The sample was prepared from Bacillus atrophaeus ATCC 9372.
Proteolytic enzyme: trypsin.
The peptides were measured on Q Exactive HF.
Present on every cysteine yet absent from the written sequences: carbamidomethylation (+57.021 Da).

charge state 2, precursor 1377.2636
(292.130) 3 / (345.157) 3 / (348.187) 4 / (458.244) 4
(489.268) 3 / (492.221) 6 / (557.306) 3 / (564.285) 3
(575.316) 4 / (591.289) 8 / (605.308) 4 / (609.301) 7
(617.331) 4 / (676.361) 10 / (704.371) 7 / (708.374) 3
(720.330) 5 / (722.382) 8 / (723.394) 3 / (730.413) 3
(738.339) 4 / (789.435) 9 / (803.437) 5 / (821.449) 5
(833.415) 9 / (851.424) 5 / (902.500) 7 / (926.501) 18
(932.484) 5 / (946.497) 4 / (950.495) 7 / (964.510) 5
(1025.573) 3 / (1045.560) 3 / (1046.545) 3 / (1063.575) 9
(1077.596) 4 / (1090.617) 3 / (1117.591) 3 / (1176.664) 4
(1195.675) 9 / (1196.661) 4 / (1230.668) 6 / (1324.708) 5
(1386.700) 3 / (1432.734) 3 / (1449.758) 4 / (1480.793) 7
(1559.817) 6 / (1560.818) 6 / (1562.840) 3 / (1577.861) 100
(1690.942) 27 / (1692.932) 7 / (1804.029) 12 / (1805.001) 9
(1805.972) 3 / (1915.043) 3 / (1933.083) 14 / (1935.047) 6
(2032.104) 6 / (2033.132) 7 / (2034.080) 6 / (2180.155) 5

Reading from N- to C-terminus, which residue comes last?
It is lysine (K).

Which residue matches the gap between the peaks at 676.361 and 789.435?
The gap amounts to 113.074; the matching residue is leucine or isoleucine (L/I) at residue mass 113.084.

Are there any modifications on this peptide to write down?
No, none to report.

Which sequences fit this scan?
LVSFGAFVEILPGVEGLVHISQISNK
Confidence: 0.99

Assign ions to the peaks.
348.187 (y_3 +SNK) | 676.361 (y_6 +SQI) | 789.435 (y_7 +I) | 926.501 (y_8 +H) | 1025.573 (y_9 +V) | 1195.675 (y_11 +GL) | 1324.708 (y_12 +E) | 1480.793 (y_14 +GV) | 1577.861 (y_15 +P) | 1690.942 (y_16 +L) | 1804.029 (y_17 +I) | 1933.083 (y_18 +E) | 575.316 (b_6) | 722.382 (b_7 +F) | 821.449 (b_8 +V) | 950.495 (b_9 +E) | 1063.575 (b_10 +I) | 1176.664 (b_11 +L) | 1560.818 (y_15-NH3) | 1915.043 (y_18-H2O) | 557.306 (b_6-H2O) | 704.371 (b_7-H2O) | 803.437 (b_8-H2O) | 932.484 (b_9-H2O) | 1045.560 (b_10-H2O) | 292.130 (internal SFG) | 489.268 (internal FVEI)

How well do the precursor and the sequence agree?
The m/z calculates to 1377.2655, so the error is -1.3 ppm.

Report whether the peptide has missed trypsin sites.
It has none.

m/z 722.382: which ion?
The peak at m/z 722.382 is the ion b_7, which here means the first 7 residues (LVSFGAF), charge 1+.